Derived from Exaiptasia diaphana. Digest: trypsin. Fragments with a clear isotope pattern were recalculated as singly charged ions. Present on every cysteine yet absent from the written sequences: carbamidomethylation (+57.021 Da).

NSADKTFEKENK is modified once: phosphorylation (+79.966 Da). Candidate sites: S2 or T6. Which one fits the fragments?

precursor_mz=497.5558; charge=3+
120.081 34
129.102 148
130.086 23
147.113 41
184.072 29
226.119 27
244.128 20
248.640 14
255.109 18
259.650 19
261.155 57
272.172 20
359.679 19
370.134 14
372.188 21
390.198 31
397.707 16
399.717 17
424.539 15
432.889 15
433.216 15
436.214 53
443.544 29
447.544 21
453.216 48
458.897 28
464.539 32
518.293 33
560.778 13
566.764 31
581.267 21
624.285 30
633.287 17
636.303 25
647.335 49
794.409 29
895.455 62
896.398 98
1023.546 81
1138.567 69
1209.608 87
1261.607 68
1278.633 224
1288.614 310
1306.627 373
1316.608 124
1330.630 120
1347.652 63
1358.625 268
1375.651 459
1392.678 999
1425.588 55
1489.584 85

Compatible with y8 at 1023.546, y9 at 1138.567 and y10 at 1209.608: S2. Not compatible: T6. Site = S2; peptide = NS[+79.9663]ADKTFEKENK.

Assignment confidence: 0.99
Fragment annotation: y1 at 147.113; y2 at 261.155; y3 at 390.198; y4 at 518.293; y4++ at 259.650; y5 at 647.335; y6 at 794.409; y6++ at 397.707; y7 at 895.455; y8 at 1023.546; y9 at 1138.567; y10 at 1209.608; y1-H2O at 129.102; y1-NH3 at 130.086; y2-NH3 at 244.128; y3-H2O at 372.188; y11-H3PO4 at 1278.633; b2-H3PO4 at 184.072; b3-H3PO4 at 255.109; b4-H3PO4 at 370.134; b10-H3PO4++ at 566.764; imm(F) at 120.081